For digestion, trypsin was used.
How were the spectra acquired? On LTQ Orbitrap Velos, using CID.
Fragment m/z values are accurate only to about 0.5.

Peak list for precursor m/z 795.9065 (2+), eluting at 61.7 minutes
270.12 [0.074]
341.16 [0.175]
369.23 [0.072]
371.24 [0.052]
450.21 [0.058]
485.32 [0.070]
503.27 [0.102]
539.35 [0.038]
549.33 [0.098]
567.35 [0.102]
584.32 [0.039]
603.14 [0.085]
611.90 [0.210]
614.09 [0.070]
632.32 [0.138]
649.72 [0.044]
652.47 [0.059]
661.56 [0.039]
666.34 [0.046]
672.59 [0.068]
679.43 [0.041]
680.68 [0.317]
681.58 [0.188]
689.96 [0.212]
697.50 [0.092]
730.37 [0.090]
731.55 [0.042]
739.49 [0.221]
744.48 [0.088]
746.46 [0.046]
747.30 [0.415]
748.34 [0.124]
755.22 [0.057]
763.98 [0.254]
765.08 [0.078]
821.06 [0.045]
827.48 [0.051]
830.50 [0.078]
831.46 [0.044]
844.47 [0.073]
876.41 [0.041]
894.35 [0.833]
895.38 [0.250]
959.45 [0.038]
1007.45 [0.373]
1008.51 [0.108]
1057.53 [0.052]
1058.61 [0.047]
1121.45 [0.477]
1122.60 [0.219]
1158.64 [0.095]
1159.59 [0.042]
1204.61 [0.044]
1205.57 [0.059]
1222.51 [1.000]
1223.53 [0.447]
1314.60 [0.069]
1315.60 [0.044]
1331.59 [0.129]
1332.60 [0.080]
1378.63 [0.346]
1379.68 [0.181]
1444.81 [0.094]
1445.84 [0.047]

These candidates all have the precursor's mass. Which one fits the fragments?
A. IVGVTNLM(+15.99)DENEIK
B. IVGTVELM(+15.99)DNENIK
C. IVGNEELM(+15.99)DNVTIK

Pick A, IVGVTNLM(+15.99)DENEIK. Matched b and y ion counts: 20 for A, 10 for B and 9 for C.

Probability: 0.99
Assigned peaks:
| m/z | ion |
|---|---|
| 270.12 | b3 |
| 341.16 | a4 |
| 369.23 | b4 |
| 371.24 | y3-H2O |
| 485.32 | y4-H2O |
| 503.27 | y4 |
| 567.35 | b6-NH3 |
| 584.32 | b6 |
| 611.90 | y10++ |
| 632.32 | y5 |
| 679.43 | b7-H2O |
| 689.96 | y12++ |
| 697.50 | b7 |
| 730.37 | y6-NH3 or y13-H2O++ |
| 739.49 | y13++ |
| 747.30 | y6 |
| 748.34 | y6 isotope |
| 827.48 | b8-NH3 |
| 844.47 | b8 |
| 876.41 | y7-H2O |
| 894.35 | y7 |
| 895.38 | y7 isotope |
| 959.45 | b9 |
| 1007.45 | y8 |
| 1008.51 | y8 isotope |
| 1121.45 | y9 |
| 1122.60 | y9 isotope |
| 1204.61 | y10-H2O |
| 1205.57 | y10-NH3 |
| 1222.51 | y10 |
| 1223.53 | y10 isotope |
| 1314.60 | b12-NH3 |
| 1315.60 | b12-NH3 isotope |
| 1331.59 | b12 |
| 1332.60 | b12 isotope |
| 1378.63 | y12 |
| 1379.68 | y12 isotope |
| 1444.81 | b13 |
| 1445.84 | b13 isotope |